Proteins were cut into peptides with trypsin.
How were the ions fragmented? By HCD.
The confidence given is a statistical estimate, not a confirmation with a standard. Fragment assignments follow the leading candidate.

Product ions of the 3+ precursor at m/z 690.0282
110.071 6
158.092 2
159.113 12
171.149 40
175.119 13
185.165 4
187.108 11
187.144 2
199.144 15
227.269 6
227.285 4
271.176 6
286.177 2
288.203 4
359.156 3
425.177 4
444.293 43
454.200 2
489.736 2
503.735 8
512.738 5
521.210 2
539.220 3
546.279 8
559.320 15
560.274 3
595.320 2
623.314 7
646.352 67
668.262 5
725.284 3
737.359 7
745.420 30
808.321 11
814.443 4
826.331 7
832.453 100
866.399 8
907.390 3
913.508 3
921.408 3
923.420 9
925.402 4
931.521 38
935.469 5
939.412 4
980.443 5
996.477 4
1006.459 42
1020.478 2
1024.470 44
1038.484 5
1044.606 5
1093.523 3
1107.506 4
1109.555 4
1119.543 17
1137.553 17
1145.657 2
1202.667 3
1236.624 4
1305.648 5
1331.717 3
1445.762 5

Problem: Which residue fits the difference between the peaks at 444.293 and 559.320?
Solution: Taking the difference yields 115.027, in agreement with aspartate (D), residue mass 115.027.

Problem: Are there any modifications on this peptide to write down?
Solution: None.

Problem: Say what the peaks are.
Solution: 175.119: y1, 288.203: y2, 444.293: y4, 559.320: y5, 646.352: y6, 745.420: y7, 832.453: y8, 931.521: y9, 1044.606: y10, 1145.657: y11, 1202.667: y12, 1331.717: y13, 1445.762: y14, 935.469: y18^2, 199.144: b2, 286.177: b3, 623.314: b6, 737.359: b7, 866.399: b8, 923.420: b9, 1024.470: b10, 512.738: b10^2, 1137.553: b11, 1236.624: b12, 158.092: y1-NH3, 271.176: y2-NH3, 814.443: y8-H2O, 913.508: y9-H2O, 1006.459: b10-H2O, 503.735: b10-H2O^2, 1119.543: b11-H2O, 560.274: b11-H2O^2, 1305.648: b13-H2O, 171.149: a2, 595.320: a6, 996.477: a10, 1109.555: a11, 159.113: internal VS-CO, 187.108: internal VS, 359.156: internal VSDG, 425.177: internal SEAH, 110.071: Imm-H

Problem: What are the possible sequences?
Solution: VVSEAHNEGTIVSVSDGVIR
Confidence in the match: confident
Other contenders: none

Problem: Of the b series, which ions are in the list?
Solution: b2, b3, b6, b7, b8, b9, b10, b11 and b12.